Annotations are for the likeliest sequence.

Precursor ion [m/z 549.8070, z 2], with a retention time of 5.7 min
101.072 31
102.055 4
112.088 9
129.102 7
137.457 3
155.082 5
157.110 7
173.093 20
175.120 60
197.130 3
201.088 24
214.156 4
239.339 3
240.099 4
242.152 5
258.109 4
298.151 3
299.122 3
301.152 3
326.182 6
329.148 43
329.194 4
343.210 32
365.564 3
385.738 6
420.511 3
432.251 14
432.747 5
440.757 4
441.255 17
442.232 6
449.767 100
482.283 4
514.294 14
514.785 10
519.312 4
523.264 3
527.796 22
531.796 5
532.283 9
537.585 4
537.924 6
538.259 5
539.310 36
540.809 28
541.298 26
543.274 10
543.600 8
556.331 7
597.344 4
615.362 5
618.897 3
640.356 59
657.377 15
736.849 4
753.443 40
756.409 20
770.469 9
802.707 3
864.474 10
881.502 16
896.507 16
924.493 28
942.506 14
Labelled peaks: 175.120 y1+ +R; 343.210 y3+ +PA; 556.331 y5+ +GR; 657.377 y6+ +T; 329.194 y6++; 770.469 y7+ +L; 385.738 y7++; 449.767 y8++ +Q; 514.294 y9++ +E; 201.088 b2+ +AE; 329.148 b3+ +Q; 442.232 b4+ +L; 543.274 b5+ +T; 756.409 b7+ +GR; 924.493 b9+ +PA; 157.110 y1-H2O+; 326.182 y3-NH3+; 482.283 y4-NH3+; 539.310 y5-NH3+; 640.356 y6-NH3+; 753.443 y7-NH3+; 881.502 y8-NH3+; 440.757 y8-H2O++; 441.255 y8-NH3++; 173.093 a2+; 301.152 a3+; 540.809 precursor-H2O++; 541.298 precursor-NH3++; 214.156 int(QL-CO); 240.099 int(EQ-H2O); 242.152 int(QL); 258.109 int(EQ); 101.072 Q immonium; 102.055 E immonium; 112.088 R-NH3 immonium
Call: AEQLTGRPAR
Posterior probability: 99%
Modifications: none
Calculated mass: 1097.5942 Da
Error: +4.8 ppm
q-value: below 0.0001

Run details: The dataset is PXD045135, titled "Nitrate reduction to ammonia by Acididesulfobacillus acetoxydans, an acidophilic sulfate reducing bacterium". Sample organism: Acididesulfobacillus acetoxydans. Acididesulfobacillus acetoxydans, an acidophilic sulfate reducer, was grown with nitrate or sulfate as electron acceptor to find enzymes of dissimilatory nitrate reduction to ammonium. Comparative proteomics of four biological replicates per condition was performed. Sample conditions: strain: DSM 29876; material: cells; medium: anoxic basal medium with glycerol and yeast extract; time: mid-exponential phase; treatment: nitrate as electron acceptor (20 mM nitrate). Digestion was done with trypsin. Peptides were fragmented with HCD and the spectra were recorded on Orbitrap Exploris 480.